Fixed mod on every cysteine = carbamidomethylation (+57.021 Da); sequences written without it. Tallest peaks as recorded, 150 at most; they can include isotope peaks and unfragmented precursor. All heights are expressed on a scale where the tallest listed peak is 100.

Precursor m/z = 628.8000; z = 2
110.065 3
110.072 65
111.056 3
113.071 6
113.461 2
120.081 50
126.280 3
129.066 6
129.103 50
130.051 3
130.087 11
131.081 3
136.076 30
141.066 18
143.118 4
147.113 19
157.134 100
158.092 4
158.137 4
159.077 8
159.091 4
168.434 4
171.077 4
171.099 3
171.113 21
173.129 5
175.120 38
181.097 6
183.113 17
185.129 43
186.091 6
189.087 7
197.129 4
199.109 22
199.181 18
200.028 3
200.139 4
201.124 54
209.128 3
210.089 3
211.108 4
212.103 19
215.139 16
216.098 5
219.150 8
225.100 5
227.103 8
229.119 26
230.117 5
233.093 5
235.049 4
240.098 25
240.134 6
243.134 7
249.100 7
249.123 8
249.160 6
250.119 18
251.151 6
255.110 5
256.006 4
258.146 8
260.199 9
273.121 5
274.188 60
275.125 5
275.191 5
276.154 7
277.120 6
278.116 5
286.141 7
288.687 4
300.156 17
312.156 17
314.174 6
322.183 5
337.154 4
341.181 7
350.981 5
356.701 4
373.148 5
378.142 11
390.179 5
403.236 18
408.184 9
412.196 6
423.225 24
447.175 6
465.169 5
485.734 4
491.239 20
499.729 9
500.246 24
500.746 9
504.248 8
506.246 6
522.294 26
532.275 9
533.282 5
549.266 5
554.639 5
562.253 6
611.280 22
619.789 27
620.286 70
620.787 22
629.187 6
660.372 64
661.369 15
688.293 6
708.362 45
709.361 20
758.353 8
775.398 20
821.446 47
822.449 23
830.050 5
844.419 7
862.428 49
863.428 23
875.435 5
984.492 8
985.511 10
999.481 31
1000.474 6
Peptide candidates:
#1 QEHSDKEEVR - 0.99
Formula: C50H81N17O21
Precursor error: +4.9 ppm
Matched intensity: 34%
Source protein: Interferon-induced protein with tetratricopeptide repeats 5 (IFIT5, Q13325)
Observed mass: 1255.585 Da
Stretches of unproven order: Q1-E2
Matched peaks: 110.072 [immonium H] | 158.092 [y1-NH3] | 175.120 [y1] | 230.117 [a2] | 240.098 [b2-H2O] | 274.188 [y2] | 275.191 [y2 isotope] | 378.142 [b3-NH3] | 403.236 [y3] | 465.169 [b4-NH3] | 491.239 [y8-H2O++] | 500.246 [y8++] | 500.746 [y8++ isotope] | 532.275 [y4] | 533.282 [y4 isotope] | 619.789 [parent-H2O++] | 620.286 [parent-NH3++] | 620.787 [parent-NH3++ isotope] | 660.372 [y5] | 775.398 [y6] | 844.419 [y7-H2O] | 862.428 [y7] | 863.428 [y7 isotope] | 999.481 [y8]

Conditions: Derived from Homo sapiens. Fragmentation used: HCD.